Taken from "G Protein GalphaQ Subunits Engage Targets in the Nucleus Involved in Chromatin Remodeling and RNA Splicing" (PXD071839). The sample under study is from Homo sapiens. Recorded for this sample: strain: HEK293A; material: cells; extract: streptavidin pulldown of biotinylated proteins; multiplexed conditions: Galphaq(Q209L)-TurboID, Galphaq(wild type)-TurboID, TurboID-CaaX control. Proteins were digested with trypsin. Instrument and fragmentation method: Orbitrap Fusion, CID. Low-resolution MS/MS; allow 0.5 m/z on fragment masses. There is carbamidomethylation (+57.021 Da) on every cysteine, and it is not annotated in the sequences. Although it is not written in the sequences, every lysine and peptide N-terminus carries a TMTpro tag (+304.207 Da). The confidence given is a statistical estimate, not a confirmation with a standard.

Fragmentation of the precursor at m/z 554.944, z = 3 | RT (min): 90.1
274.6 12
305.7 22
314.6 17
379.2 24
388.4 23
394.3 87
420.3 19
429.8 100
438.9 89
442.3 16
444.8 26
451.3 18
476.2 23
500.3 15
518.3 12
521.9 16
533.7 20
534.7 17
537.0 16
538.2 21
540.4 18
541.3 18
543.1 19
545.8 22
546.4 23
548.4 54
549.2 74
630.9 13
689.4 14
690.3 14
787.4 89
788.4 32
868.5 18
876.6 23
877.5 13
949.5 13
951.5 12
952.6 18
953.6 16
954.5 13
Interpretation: HVSFTPGDDMPR
Est. probability: 0.99
Modified residues: only the fixed ones
Chemical formula: C66[13C]7H112N18[15N]2O22S
Backbone bonds with an ion: 6 of 11
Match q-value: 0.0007
Species: Homo sapiens
Measured neutral mass: 1661.810 Da
Stretches of unproven order: S3-F4, G7-D9, M10-R12
Peaks accounted for: b4²⁺ 388.4; y7²⁺ 394.3; b5²⁺ 438.9; b1 442.3; y8²⁺ 444.8; y4 or y9²⁺ 518.3; b2 541.3; prec-H2O³⁺ 549.2; b9²⁺ 630.9; y6 690.3; y7 787.4; y7 13C 788.4; b5 876.6; b5 13C 877.5